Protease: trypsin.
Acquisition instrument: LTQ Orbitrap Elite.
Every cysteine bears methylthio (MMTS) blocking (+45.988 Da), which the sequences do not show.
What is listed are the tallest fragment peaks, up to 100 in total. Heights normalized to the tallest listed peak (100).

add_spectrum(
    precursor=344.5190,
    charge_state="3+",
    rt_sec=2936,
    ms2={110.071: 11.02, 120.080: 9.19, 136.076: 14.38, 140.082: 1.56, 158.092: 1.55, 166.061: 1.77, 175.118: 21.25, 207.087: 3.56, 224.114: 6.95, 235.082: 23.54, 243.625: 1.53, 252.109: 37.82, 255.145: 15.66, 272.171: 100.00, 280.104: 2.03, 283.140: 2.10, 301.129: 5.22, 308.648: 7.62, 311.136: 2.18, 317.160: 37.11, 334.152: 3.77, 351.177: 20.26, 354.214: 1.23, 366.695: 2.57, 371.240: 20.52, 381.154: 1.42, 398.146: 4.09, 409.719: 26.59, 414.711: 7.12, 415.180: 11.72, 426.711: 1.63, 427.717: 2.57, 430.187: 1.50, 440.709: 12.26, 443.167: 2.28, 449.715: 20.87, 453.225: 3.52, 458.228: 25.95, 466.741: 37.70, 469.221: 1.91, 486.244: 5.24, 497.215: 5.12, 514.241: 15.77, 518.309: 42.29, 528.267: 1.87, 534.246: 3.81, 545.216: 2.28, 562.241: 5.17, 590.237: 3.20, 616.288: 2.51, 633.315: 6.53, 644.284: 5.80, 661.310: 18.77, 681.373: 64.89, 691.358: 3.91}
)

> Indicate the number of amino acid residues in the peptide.
It has 8 residues.

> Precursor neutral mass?
Applying (m/z − 1.00728) × 3 yields 1030.535 Da.

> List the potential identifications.
VNHYFVPR (99%)

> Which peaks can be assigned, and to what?
110.071: imm H; 120.080: imm F; 136.076: imm Y; 158.092: y1-NH3; 175.118: y1; 224.114: internal-NH-CO; 252.109: internal-NH; 255.145: y2-NH3; 272.171: y2; 301.129: internal-HY; 334.152: b3-NH3; 351.177: b3; 354.214: y3-NH3; 371.240: y3; 409.719: y6++; 458.228: y7-NH3++; 466.741: y7++; 486.244: a4; 497.215: b4-NH3; 514.241: b4; 518.309: y4; 562.241: internal-NHYF; 633.315: a5; 644.284: b5-NH3; 661.310: b5; 681.373: y5